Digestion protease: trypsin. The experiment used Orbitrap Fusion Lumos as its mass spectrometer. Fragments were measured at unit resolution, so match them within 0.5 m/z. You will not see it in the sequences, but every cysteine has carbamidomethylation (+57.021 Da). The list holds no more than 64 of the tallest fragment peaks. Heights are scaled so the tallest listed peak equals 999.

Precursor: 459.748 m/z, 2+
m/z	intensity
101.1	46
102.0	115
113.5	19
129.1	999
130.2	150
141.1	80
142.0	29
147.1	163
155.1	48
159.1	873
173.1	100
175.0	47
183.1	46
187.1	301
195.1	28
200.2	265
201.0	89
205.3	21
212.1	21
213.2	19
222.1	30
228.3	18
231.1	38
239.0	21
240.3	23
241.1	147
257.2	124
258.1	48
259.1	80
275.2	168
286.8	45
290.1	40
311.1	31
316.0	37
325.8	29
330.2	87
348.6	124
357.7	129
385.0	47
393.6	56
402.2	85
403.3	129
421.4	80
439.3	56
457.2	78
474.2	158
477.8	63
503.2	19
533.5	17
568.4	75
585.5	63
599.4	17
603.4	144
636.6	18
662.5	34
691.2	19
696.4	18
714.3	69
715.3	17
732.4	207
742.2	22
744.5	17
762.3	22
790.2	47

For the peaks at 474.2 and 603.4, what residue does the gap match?
Between the peaks lies a gap of 129.2, matching glutamate (E), for which the residue mass is 129.0.

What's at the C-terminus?
It is lysine (K).

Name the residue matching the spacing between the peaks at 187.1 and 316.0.
The two peaks differ by 128.9; this matches glutamate (E), residue mass 129.0.

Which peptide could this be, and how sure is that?
- DAEEAKKK	almost certain, 99%

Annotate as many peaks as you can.
129.1 y1-18 | 159.1 a2 | 187.1 b2 | 732.4 y6 | 275.2 y2 | 147.1 y1 | 474.2 y4 | 603.4 y5 | 403.3 y3 | 357.7 y6-18^2 | 257.2 y2-18 | 402.2 y7^2 | 316.0 b3

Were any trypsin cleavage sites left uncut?
It contains 2, located after K6 and K7.